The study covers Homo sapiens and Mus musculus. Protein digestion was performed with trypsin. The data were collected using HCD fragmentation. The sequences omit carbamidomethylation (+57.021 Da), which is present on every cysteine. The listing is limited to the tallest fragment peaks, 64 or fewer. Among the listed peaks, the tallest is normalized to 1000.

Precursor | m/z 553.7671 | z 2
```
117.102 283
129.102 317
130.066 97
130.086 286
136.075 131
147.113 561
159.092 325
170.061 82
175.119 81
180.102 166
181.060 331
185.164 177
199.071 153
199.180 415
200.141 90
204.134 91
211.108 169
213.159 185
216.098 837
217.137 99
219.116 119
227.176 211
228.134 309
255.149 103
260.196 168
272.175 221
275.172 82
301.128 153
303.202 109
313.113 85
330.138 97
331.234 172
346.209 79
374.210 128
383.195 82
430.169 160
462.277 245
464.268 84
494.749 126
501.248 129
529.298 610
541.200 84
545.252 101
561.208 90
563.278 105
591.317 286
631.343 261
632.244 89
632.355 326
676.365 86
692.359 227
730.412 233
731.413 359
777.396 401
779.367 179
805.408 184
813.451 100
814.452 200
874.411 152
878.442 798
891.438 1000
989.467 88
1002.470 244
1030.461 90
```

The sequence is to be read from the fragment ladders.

The precursor appears at m/z 553.7671 with charge 2+; its neutral mass is 1105.520 Da.

y ladder, starting at 19.018 for water plus a proton, read from the C-terminus:
y1 147.113: +128.095 = K
y2 260.196: +113.083 = L/I
y3 331.234: +71.038 = A
y4 462.277: +131.043 = M
y5 591.317: +129.040 = E
y6 777.396: +186.079 = W
y7 891.438: +114.042 = N
From the end of the y ladder to the whole peptide (MH+): 215.09 = perhaps N + T, or Q + S (order unknown)

b series from the N-terminal end, starting value H+ (1.007):
b2 216.098: +215.091 = perhaps N + T, or Q + S (order unknown)
b3 330.138: +114.040 = N

Together the steps give (215.091 Da)NWEMALK, with each open stretch written as its mass. Any L could be I.

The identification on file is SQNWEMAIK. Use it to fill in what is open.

- SQ: calculated 215.091, observed 215.091
The peptide's calculated mass is 1105.523 Da.

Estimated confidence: 99%
Matched peaks:
y1-H2O 129.102
y1-NH3 130.086
y1 147.113
immonium W 159.092
b2-NH3 199.071
b2 216.098
y2 260.196
b3-NH3 313.113
b3 330.138
y3 331.234
internal NWE 430.169
y4 462.277
y8-H2O++ 501.248
prec-NH3++ 545.252
internal NWEM 561.208
y5 591.317
y6 777.396
y7-NH3 874.411
y7 891.438
y8-NH3 1002.470